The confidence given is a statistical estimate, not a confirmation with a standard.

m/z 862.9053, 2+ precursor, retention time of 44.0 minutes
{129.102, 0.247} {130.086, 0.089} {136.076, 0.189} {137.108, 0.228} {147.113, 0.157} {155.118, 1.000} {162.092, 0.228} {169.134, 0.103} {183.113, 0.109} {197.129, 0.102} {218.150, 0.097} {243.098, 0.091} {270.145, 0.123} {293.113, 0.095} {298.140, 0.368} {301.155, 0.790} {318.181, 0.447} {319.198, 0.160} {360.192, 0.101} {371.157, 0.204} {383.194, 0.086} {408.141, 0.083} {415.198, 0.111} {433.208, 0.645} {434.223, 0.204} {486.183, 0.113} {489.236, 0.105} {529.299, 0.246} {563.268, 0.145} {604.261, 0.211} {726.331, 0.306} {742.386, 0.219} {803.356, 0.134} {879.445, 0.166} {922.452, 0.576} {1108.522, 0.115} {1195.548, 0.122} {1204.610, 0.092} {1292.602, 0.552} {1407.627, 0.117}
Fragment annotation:
- y1, 147.113
- y2, 218.150
- y3, 319.198
- y4, 434.223
- y5, 563.268
- y6, 726.331
- y8, 922.452
- y10, 1108.522
- y11, 1195.548
- y12, 1292.602
- y13, 1407.627
- b2, 318.181
- b3, 433.208
- b7, 803.356
- y1-H2O, 129.102
- y1-NH3, 130.086
- b2-NH3, 301.155
- b3-H2O, 415.198
- a1, 162.092
- PV-CO internal, 169.134
- PV internal, 197.129
- YE internal, 293.113
- PVY internal, 360.192
- PSGE internal, 371.157
- GEPV internal, 383.194
- YED internal, 408.141
- EPVY internal, 489.236
- PVYED internal, 604.261
- Imm-Y, 136.076
Likeliest peptide: [Delta:H(2)C(2)]-YKDPSGEPVYEDTAK 85%
Modified residues: an acetaldehyde adduct on the N-terminus | Error: +1.1 ppm | Matched intensity: 70% | Backbone bonds with an ion: 11 of 14 | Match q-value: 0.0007 | Source protein: Cytoplasmic filament protein A (cfpA, Q73PF7) | Position in protein: 454-468 | Species: Treponema denticola | Measured neutral mass: 1723.796 Da | Order not fixed by the main ion series: Y1-K2, G6-E7, P8-V9

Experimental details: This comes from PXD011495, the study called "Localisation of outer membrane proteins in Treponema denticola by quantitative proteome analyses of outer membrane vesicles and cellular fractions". The sample comes from Treponema denticola ATCC 35405. Sample conditions: strain: ATCC 35405. Cleaved with trypsin. The peptide ions were fragmented by HCD; the mass spectrometer was Q Exactive.